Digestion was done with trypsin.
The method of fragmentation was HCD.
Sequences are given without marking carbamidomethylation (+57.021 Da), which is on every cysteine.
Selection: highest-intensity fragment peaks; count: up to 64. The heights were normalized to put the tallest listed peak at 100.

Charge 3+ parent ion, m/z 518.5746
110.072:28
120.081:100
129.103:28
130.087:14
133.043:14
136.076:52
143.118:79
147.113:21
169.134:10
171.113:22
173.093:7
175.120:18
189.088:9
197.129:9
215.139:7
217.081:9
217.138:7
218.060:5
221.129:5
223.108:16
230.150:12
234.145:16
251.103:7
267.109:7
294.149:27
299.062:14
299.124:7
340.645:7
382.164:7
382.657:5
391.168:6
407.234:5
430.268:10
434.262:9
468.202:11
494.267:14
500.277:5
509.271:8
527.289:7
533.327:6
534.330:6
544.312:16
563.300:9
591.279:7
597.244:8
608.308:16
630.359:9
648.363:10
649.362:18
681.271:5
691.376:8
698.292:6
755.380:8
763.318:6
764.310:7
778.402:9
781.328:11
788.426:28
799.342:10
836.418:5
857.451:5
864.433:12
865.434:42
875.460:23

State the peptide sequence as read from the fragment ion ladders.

Precursor neutral mass is 1552.702 Da (m/z 518.5746, charge state 3+).

y ions in order from the C-terminus, measured from water plus a proton (19.018):
y1 147.113: +128.095 = K
y2 294.149: +147.036 = M(+15.99)
y3 407.234: +113.085 = L/I
y4 494.267: +87.033 = S
y5 608.308: +114.041 = N
y6 755.380: +147.072 = F
From the last y ion to the whole peptide (MH+): 798.33 = a gap, left open

b series, N-terminal residue first, counted from a proton (1.007):
b2 218.060: +217.053 = possibly C(+57.02) + G
b4 468.202: +250.142 = possibly H + L/I
b5 597.244: +129.042 = E
b6 698.292: +101.048 = T
b7 799.342: +101.050 = T

So far the sequence reads <gap 217.053><gap 250.142>ETTFNSLM(ox)K, with masses in place of the unread parts. L is written for L/I.

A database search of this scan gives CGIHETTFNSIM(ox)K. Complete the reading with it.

C(cam)G weighs 217.052, for the gap of 217.053.
IH weighs 250.143, for the gap of 250.142.
The whole peptide comes to 1552.701 Da, against 1552.702 measured.

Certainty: almost certain, 99%
Ions assigned: imm. H (110.072) | imm. F (120.081) | y1-H2O (129.103) | y1-NH3 (130.087) | a1 (133.043) | y1 (147.113) | b2 (218.060) | y2-CH4SO (230.150) | y2 (294.149) | b5++ (299.124) | b6-H2O++ (340.645) | b7-H2O++ (391.168) | y3 (407.234) | y4-CH4SO (430.268) | b4 (468.202) | y4 (494.267) | y5-CH4SO (544.312) | y5-NH3 (591.279) | b5 (597.244) | y5 (608.308) | y6-CH4SO (691.376) | b6 (698.292) | y6 (755.380) | b7-H2O (781.328) | b7 (799.342)